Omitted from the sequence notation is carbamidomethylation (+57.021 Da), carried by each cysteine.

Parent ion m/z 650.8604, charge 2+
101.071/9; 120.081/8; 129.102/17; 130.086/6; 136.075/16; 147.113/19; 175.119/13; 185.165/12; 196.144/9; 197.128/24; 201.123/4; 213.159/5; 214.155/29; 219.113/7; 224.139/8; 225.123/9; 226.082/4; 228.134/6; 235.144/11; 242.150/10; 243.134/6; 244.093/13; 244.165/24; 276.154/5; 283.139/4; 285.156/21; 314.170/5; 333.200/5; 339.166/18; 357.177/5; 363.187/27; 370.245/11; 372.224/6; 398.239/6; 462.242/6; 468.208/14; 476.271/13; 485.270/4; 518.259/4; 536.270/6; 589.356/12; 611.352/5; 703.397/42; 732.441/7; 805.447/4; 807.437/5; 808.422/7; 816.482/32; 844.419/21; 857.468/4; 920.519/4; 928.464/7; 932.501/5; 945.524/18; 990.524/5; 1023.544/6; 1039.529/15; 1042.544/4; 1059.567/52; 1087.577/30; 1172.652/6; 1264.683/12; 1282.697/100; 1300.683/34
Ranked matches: {"QLNEINLLSEK": "99%"}
Modified residues: none
Chemical formula: C56H97N15O20
Monoisotopic mass: 1299.7034 Da
Precursor error: +2.2 ppm
Explained intensity: 47%
Backbone bonds with an ion: 10 of 10
Neutral mass: 1299.706 Da
Residues the ladder does not order: none
Matched peaks: a1+ at 101.071, y1-H2O+ at 129.102, y1-NH3+ at 130.086, y1+ at 147.113, int. LS at 201.123, a2+ at 214.155, b2-H2O+ at 224.139, b2-NH3+ at 225.123, int. NE-H2O at 226.082, int. LN at 228.134, b2+ at 242.150, int. EI at 243.134, int. NE at 244.093, y2+ at 276.154, b3-NH3+ at 339.166, int. LNE at 357.177, y3+ at 363.187, b4-NH3+ at 468.208, y4+ at 476.271, y5+ at 589.356, y6+ at 703.397, b7-H2O+ at 807.437, b7-NH3+ at 808.422, y7+ at 816.482, b8-H2O+ at 920.519, y8+ at 945.524, y9-NH3+ at 1042.544, y9+ at 1059.567, y10+ at 1172.652

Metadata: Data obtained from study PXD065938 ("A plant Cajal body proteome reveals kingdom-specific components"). The sample is from Nicotiana benthamiana. The sample: material: leaf nuclear fractions and isolated Cajal bodies; extract: fluorescence-activated sorted nuclei and particles, crosslink reversed; method: label-free, Orbitrap Exploris 480, top20 HCD; pooled peak list. The peptides come from proteins digested with trypsin. Multiply charged fragments may be listed at their singly charged m/z, since the data were charge-deconvoluted.